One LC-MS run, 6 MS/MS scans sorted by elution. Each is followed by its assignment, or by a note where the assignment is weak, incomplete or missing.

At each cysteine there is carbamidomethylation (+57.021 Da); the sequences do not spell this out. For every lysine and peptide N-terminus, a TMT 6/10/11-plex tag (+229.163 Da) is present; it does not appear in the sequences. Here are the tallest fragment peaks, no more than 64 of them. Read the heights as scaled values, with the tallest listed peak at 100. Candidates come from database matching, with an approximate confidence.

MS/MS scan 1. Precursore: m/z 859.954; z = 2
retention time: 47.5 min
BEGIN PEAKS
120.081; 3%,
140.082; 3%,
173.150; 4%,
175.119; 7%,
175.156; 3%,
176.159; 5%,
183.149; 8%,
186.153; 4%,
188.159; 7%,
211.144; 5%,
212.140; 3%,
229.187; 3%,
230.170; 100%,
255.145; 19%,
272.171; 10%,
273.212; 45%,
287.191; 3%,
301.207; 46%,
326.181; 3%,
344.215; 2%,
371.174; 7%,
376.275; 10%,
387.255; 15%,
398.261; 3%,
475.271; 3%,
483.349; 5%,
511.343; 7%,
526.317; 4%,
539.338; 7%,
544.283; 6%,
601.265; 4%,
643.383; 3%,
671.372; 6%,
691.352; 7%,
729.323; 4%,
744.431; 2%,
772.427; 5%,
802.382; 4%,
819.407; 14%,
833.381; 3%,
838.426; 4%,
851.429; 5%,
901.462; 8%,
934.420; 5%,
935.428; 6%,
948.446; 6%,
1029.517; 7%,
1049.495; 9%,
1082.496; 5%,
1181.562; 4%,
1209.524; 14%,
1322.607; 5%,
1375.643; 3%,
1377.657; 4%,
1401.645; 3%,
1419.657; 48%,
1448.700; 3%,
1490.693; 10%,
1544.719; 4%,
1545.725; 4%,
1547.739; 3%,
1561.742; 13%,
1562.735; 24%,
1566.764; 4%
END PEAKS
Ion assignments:
  376.275 y1
  539.338 y2
  287.191 b1
  833.381 b7
  475.271 a3
  120.081 imm. F
  230.170 tag ion
Proposed peptides: {"GSEGGSETFVYK": "60%"}
Likely also present: APLCTEQFGSGAPR [z=2] - y1 175.119, y2 272.171, b2 398.261, b3 511.343, y6 544.283, b4 671.372, y7 691.352, b5 772.427, y8 819.407, b6 901.462, y9 948.446, b7 1029.517, y10 1049.495, y11 1209.524, y12 1322.607, b11 1377.657, y13 1419.657, b12 1448.700

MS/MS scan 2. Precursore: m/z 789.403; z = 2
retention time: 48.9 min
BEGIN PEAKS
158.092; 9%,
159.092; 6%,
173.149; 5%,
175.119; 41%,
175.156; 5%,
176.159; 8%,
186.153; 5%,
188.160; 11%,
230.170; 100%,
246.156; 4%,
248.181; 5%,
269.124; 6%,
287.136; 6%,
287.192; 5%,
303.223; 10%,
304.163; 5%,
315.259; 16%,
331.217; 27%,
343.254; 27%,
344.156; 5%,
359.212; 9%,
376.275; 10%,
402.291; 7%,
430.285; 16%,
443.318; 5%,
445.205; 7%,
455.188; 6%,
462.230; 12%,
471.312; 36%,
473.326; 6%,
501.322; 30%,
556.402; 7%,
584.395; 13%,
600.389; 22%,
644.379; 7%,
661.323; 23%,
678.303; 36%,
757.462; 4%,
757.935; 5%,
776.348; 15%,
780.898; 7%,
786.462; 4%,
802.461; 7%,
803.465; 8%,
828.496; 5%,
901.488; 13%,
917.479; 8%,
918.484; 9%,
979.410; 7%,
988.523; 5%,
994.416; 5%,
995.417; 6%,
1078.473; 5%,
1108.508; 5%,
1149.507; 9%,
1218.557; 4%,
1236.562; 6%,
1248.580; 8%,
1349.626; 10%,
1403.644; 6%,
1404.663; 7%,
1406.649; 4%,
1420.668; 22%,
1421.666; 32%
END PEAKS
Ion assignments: none
Proposed peptides: not identified

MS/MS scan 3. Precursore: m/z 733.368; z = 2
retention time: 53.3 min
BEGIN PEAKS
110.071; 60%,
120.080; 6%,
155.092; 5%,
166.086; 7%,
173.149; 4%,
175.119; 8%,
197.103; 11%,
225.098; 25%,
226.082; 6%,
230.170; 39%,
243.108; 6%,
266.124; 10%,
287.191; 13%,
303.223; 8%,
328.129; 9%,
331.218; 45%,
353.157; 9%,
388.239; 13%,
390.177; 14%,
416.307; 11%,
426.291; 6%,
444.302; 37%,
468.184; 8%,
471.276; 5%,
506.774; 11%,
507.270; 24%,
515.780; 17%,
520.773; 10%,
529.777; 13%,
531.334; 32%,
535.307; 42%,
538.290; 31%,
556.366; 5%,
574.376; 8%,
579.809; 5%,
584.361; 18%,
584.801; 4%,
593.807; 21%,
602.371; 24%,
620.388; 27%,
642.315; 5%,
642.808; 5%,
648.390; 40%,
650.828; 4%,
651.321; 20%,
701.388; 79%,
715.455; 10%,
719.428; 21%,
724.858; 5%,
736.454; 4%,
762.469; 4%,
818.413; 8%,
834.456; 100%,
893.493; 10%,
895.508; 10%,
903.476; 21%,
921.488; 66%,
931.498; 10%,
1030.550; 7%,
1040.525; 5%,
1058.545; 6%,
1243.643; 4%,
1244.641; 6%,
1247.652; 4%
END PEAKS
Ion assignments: none
Proposed peptides: unidentified

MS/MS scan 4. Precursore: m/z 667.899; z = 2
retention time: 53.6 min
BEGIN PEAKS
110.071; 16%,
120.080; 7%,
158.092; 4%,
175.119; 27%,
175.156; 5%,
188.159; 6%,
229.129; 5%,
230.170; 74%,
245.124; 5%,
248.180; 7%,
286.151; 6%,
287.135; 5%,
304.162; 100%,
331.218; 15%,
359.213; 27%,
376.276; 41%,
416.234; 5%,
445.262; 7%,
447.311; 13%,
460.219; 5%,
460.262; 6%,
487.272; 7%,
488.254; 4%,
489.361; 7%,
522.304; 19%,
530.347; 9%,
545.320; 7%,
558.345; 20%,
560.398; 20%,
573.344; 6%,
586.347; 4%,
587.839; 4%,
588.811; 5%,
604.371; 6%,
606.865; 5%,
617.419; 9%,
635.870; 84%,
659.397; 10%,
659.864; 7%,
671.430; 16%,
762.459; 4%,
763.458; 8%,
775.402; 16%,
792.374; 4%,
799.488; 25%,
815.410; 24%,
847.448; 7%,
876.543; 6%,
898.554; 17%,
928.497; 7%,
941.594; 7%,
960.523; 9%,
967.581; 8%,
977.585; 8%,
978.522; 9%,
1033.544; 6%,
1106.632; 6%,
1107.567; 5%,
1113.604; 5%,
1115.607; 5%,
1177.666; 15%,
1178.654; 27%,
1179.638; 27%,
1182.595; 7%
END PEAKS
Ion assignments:
  376.276 y1
  489.361 y2
  560.398 y3
  762.459 y5
  359.213 b1
  460.262 b2
  573.344 b3
  775.402 b5
  331.218 a1
  230.170 tag ion
Proposed peptides: {"ETLSDALK": "80%"}

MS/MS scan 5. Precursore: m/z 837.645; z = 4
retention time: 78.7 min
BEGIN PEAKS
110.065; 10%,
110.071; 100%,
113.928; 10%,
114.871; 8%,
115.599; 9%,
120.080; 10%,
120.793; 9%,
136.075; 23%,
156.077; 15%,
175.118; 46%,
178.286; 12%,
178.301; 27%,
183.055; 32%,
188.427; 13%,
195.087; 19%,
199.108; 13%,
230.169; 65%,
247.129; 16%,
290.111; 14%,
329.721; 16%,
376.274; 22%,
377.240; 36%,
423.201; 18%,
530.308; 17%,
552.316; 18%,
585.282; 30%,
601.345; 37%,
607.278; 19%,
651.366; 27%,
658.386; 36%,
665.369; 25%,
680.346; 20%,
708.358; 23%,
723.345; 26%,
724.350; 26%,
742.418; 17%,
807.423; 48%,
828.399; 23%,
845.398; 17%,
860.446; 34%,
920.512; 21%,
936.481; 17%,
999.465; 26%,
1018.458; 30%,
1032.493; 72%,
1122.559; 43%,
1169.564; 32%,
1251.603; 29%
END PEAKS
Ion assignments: none
Proposed peptides: unknown

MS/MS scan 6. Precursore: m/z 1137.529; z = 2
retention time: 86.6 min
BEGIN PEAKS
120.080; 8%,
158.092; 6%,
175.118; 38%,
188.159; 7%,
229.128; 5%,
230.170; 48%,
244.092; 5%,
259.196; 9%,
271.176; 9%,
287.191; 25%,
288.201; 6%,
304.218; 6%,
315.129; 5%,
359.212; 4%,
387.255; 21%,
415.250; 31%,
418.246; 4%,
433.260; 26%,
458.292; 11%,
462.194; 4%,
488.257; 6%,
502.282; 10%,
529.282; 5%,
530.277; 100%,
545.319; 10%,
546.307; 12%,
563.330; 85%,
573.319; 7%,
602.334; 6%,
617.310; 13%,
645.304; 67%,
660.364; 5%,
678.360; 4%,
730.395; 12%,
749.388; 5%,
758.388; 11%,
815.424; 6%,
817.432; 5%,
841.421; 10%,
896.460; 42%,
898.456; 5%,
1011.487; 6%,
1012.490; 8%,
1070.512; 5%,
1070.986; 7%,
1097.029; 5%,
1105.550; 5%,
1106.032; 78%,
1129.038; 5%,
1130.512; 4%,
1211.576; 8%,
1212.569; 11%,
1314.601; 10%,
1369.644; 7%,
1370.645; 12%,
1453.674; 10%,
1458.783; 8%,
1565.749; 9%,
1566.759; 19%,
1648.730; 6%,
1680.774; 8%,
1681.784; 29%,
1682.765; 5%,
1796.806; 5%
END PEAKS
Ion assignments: none
Proposed peptides: unknown

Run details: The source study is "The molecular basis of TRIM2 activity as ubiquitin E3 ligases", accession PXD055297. The study covers Homo sapiens and Mus musculus. Lysis, reduction/alkylation, SP3 trypsin digestion, TMT isobaric labelling, pooling, offline high pH reversed-phase fractionation; nanoLC C18 with DDA on Orbitrap Fusion Lumos, positive mode. Conditions of this sample: method: TMT isobaric labelling, high pH reversed-phase fractionation, nanoLC-MS/MS DDA; fraction: fraction 10. Digested with trypsin. Fragmented using HCD.